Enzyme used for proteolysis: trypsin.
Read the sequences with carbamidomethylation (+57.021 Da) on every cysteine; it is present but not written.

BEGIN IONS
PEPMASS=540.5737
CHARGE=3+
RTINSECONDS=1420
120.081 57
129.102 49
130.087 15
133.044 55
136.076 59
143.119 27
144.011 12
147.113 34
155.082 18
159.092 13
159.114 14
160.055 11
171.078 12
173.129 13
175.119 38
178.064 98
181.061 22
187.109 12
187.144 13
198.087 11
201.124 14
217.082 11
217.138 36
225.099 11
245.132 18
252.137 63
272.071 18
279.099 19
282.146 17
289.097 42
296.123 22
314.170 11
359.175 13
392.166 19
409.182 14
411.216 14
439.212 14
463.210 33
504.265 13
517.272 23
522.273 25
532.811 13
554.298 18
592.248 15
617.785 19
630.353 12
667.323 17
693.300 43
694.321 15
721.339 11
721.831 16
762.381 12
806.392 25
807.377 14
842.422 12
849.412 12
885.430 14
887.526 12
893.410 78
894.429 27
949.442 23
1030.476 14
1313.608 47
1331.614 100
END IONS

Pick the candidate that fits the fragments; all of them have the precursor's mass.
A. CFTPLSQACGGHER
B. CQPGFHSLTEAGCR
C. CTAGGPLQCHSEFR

Answer: B (CQPGFHSLTEAGCR). b and y ions matched: 1 for A, 11 for B and 1 for C.

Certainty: 99%
Fragment ions: F immonium at 120.081, a1 at 133.044, y1 at 175.119, b2-NH3 at 272.071, b2 at 289.097, y3 at 392.166, int PGFH at 439.212, y4 at 463.210, y5 at 592.248, y11^2+ at 617.785, y6 at 693.300, y13-H2O^2+ at 721.339, y13-NH3^2+ at 721.831, y7 at 806.392, y8 at 893.410, y9 at 1030.476, y12-H2O at 1313.608, y12 at 1331.614